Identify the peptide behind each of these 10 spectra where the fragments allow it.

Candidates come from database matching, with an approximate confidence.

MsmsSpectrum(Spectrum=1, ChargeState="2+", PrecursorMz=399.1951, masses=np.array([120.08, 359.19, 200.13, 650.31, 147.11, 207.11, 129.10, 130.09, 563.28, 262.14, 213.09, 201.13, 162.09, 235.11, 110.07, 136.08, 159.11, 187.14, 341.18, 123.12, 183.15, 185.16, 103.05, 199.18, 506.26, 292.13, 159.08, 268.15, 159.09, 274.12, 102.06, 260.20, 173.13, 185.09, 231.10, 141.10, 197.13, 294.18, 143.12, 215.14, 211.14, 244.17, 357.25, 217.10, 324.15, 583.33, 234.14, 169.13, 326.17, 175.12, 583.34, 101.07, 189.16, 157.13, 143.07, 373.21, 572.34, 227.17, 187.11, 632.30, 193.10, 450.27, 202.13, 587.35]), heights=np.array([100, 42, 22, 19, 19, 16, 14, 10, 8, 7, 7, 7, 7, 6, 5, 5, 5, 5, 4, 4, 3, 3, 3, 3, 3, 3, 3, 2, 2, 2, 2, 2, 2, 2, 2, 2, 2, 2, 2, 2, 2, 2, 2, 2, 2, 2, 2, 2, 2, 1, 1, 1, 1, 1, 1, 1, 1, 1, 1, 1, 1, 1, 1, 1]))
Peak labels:
147.11	y1 +K
262.14	y2 +D
359.19	y3 +P
506.26	y4 +F
563.28	y5 +G
650.31	y6 +S
235.11	b2 +FS
292.13	b3 +G
129.10	y1-H2O
130.09	y1-NH3
341.18	y3-H2O
632.30	y6-H2O
217.10	b2-H2O
274.12	b3-H2O
207.11	a2
185.09	internal-PD-CO
213.09	internal-PD
120.08	F immonium
Candidate: FSGFPDK
Match confidence: good, 95%

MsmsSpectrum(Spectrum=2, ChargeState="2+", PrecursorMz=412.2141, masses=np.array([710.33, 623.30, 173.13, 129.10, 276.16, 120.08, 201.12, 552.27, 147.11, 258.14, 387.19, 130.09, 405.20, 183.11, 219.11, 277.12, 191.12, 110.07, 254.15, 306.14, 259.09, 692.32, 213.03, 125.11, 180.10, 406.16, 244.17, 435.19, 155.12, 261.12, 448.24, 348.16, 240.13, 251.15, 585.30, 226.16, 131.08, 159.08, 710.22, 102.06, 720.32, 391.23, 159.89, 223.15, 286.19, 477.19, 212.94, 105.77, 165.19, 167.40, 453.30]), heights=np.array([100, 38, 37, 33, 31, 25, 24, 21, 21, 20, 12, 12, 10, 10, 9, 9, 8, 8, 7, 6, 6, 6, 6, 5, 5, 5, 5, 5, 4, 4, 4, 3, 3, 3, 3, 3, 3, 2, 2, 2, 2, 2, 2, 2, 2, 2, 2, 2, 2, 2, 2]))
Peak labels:
147.11	y1 +K
276.16	y2 +E
405.20	y3 +E
552.27	y4 +F
623.30	y5 +A
710.33	y6 +S
201.12	b2 +LS
129.10	y1-H2O
130.09	y1-NH3
258.14	y2-H2O
387.19	y3-H2O
692.32	y6-H2O
183.11	b2-H2O
254.15	b3-H2O
173.13	a2
244.17	a3
131.08	internal-SA-CO
159.08	internal-SA
191.12	internal-AF-CO
219.11	internal-AF
259.09	internal-EE
277.12	internal-FE
306.14	internal-SAF
348.16	internal-AFE
406.16	internal-FEE
435.19	internal-SAFE
102.06	E immonium
120.08	F immonium
Candidate: LSAFEEK
Match confidence: firm, 98%

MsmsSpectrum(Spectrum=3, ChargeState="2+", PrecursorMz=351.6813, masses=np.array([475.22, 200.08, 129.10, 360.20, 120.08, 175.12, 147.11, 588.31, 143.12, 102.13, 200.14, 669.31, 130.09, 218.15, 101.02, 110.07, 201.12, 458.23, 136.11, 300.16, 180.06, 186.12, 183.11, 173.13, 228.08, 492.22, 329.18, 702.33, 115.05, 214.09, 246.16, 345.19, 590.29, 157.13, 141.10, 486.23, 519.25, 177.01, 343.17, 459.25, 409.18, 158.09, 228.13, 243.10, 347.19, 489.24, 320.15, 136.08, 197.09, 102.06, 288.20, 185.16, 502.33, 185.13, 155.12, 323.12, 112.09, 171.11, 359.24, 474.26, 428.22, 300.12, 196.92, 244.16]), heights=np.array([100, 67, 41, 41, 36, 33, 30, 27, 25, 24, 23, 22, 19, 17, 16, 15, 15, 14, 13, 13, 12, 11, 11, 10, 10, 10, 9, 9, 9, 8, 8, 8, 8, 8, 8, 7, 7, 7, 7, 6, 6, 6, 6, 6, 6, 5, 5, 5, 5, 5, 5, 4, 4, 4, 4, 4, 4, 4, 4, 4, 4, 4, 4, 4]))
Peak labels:
175.12	y1 +R
246.16	y2 +A
360.20	y3 +N
588.31	y5 +LD
115.05	b2 +GG
228.13	b3 +L
158.09	y1-NH3
200.14	a3
343.17	precursor-NH3²⁺
112.09	R-NH3 immonium
Candidate: GGLDNAR
Match confidence: fair, 70%

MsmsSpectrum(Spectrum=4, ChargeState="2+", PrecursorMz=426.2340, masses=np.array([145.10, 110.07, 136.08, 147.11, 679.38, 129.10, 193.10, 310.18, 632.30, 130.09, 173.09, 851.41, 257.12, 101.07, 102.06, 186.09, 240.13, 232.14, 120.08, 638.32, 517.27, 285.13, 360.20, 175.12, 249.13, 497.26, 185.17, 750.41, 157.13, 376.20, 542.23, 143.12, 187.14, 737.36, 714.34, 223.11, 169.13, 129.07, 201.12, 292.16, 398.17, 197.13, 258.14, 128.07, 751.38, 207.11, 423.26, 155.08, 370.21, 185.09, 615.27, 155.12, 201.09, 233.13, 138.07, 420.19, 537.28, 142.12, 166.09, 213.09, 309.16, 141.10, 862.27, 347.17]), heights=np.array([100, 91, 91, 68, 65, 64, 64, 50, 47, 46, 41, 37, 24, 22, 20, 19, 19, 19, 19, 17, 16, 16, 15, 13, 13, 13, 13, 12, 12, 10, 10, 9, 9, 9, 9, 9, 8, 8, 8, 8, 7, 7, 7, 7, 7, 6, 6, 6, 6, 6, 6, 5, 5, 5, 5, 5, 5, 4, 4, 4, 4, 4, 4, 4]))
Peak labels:
147.11	y1 +K
310.18	y2 +Y
423.26	y3 +I
679.38	y6 +GQA
750.41	y7 +A
173.09	b2 +TA
129.10	y1-H2O
130.09	y1-NH3
292.16	y2-H2O
155.08	b2-H2O
145.10	a2
101.07	Q immonium
136.08	Y immonium
Candidate: TAGQAIYK
Match confidence: good, 85%

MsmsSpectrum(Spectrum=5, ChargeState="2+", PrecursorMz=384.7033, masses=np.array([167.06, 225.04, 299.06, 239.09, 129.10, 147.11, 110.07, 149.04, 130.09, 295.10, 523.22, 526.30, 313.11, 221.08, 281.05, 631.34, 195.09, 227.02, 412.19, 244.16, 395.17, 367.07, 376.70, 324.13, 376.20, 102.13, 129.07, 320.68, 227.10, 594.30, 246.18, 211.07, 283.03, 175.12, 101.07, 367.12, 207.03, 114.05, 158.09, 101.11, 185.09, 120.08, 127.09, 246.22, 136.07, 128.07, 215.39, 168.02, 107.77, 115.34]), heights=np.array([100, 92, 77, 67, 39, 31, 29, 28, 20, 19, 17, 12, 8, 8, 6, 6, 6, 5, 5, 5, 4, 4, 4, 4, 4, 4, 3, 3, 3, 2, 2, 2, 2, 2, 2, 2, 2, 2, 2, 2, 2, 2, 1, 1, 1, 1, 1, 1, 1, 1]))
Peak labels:
147.11	y1 +K
246.18	y2 +V
631.34	y6
195.09	b2 +HG
324.13	b3 +E
395.17	b4 +A
523.22	b5 +Q
129.10	y1-H2O
130.09	y1-NH3
101.07	Q immonium
101.11	K immonium
110.07	H immonium
Candidate: HGEAQVK
Match confidence: good, 85%

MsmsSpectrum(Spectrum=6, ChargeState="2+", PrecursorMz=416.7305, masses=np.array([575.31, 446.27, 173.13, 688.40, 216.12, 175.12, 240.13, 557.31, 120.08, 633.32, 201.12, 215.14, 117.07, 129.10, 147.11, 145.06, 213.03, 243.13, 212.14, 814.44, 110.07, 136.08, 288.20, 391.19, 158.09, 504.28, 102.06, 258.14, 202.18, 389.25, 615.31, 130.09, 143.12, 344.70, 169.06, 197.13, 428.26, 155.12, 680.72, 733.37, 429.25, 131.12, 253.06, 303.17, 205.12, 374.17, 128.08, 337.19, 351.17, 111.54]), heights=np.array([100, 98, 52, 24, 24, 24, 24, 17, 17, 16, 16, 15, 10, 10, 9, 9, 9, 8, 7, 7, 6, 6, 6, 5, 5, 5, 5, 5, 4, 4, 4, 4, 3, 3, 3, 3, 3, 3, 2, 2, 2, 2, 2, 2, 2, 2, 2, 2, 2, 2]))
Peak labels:
175.12	y1 +R
288.20	y2 +L
389.25	y3 +T
446.27	y4 +G
575.31	y5 +E
688.40	y6 +L
344.70	y6²⁺
145.06	b2 +GS
258.14	b3 +L
158.09	y1-NH3
428.26	y4-H2O
429.25	y4-NH3
557.31	y5-H2O
240.13	b3-H2O
117.07	a2
173.13	internal-SL-CO
197.13	internal-TL-H2O
201.12	internal-SL
215.14	internal-TL
243.13	internal-LE
102.06	E immonium
Candidate: GSLEGTLR
Match confidence: good, 95%

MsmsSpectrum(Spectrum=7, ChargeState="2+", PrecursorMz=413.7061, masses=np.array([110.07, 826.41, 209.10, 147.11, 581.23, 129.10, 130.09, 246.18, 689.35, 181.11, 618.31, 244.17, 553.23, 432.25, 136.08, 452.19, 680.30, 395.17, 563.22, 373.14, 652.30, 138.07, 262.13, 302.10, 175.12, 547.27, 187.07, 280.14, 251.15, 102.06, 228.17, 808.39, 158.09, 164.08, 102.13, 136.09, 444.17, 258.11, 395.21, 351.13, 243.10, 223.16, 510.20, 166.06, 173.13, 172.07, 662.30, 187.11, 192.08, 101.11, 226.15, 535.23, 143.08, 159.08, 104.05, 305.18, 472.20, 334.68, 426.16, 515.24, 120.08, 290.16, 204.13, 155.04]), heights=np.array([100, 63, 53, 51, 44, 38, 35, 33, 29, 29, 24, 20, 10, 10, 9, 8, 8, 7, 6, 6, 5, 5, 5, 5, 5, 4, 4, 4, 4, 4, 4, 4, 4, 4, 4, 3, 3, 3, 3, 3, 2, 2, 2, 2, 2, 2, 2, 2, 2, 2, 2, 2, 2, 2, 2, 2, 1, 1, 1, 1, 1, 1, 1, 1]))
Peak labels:
147.11	y1 +K
246.18	y2 +V
432.25	y4 +GE
547.27	y5 +D
618.31	y6 +A
689.35	y7 +A
209.10	b2 +HA
280.14	b3 +A
395.17	b4 +D
452.19	b5 +G
581.23	b6 +E
680.30	b7 +V
129.10	y1-H2O
130.09	y1-NH3
228.17	y2-H2O
262.13	b3-H2O
563.22	b6-H2O
181.11	a2
553.23	a6
652.30	a7
826.41	precursor
143.08	internal-AA
159.08	internal-AD-CO
187.07	internal-AD
258.11	internal-AAD
302.10	internal-DGE
373.14	internal-ADGE
101.11	K immonium
102.06	E immonium
110.07	H immonium
Candidate: HAADGEVK
Match confidence: firm, 98%

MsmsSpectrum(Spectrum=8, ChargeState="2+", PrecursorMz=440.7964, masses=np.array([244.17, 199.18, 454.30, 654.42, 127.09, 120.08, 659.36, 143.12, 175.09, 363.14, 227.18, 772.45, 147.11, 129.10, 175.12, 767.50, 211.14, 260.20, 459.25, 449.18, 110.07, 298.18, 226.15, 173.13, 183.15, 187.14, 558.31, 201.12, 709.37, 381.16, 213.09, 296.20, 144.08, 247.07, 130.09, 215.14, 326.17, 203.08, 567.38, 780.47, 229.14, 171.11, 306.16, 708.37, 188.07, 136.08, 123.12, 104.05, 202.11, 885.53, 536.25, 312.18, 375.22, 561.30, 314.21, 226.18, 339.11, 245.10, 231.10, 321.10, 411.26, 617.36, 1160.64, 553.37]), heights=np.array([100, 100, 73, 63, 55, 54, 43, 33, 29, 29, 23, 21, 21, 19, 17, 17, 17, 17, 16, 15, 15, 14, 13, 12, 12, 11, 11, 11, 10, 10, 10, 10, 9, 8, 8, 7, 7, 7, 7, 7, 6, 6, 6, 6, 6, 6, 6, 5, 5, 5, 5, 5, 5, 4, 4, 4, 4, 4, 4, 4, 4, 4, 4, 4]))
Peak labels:
147.11	y1 +K
244.17	y2 +P
454.30	y4 +PL
567.38	y5 +I
654.42	y6 +S
767.50	y7 +L
227.18	b2 +LL
314.21	b3 +S
129.10	y1-H2O
130.09	y1-NH3
226.15	y2-H2O
296.20	b3-H2O
199.18	a2
298.18	internal-SIP
411.26	internal-LSIP
Candidate: LLSIPLPK
Match confidence: good, 95%

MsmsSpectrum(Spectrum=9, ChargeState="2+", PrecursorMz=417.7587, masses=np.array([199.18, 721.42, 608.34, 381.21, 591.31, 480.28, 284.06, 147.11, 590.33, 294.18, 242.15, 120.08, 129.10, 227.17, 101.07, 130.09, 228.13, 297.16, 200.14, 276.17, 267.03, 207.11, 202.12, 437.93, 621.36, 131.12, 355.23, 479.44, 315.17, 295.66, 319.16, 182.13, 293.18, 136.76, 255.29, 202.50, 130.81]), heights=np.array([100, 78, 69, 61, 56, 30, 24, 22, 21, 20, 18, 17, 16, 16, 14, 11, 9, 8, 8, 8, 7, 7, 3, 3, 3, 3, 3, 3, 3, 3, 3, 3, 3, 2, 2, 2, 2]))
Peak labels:
147.11	y1 +K
294.18	y2 +F
381.21	y3 +S
480.28	y4 +V
608.34	y5 +Q
721.42	y6 +L
227.17	b2 +IL
355.23	b3 +Q
129.10	y1-H2O
130.09	y1-NH3
276.17	y2-H2O
590.33	y5-H2O
591.31	y5-NH3
295.66	y5-H2O²⁺
199.18	a2
200.14	internal-QV-CO
228.13	internal-QV
242.15	internal-LQ
297.16	internal-QVS-H2O
315.17	internal-QVS
101.07	Q immonium
120.08	F immonium
Candidate: ILQVSFK
Match confidence: firm, 98%

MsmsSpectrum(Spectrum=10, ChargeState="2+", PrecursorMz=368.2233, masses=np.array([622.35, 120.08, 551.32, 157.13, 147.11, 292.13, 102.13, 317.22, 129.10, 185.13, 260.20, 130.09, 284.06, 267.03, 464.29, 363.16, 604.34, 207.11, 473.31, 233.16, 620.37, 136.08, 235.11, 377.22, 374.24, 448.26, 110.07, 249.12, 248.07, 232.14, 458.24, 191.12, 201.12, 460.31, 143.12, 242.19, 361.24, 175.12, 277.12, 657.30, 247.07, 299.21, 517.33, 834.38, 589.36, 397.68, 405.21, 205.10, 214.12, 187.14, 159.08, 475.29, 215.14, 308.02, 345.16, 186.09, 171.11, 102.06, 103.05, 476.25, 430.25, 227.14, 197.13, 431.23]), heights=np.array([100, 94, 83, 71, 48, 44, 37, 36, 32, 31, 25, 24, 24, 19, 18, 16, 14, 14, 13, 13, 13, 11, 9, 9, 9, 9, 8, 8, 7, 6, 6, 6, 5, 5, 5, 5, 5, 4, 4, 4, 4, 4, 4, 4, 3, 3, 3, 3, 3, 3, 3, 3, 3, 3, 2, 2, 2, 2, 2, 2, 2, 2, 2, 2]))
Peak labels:
147.11	y1 +K
260.20	y2 +L
317.22	y3 +G
464.29	y4 +F
551.32	y5 +S
622.35	y6 +A
185.13	b2 +LA
476.25	b5 +SFG
129.10	y1-H2O
130.09	y1-NH3
242.19	y2-H2O
299.21	y3-H2O
604.34	y6-H2O
458.24	b5-H2O
157.13	a2
448.26	a5
143.12	internal-GL-CO
159.08	internal-AS
171.11	internal-GL
205.10	internal-FG
207.11	internal-SF-CO
235.11	internal-SF
292.13	internal-SFG
363.16	internal-ASFG
405.21	internal-SFGL
120.08	F immonium
Candidate: LASFGLK
Match confidence: good, 85%
Next best: IASFGLK - speculative, 10%

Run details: Biological source: Danio rerio. The sample: material: larval heads. The proteins underwent trypsin digestion. The instrument in this experiment was Q Exactive. Multiply charged fragments may be listed at their singly charged m/z, since the data were charge-deconvoluted.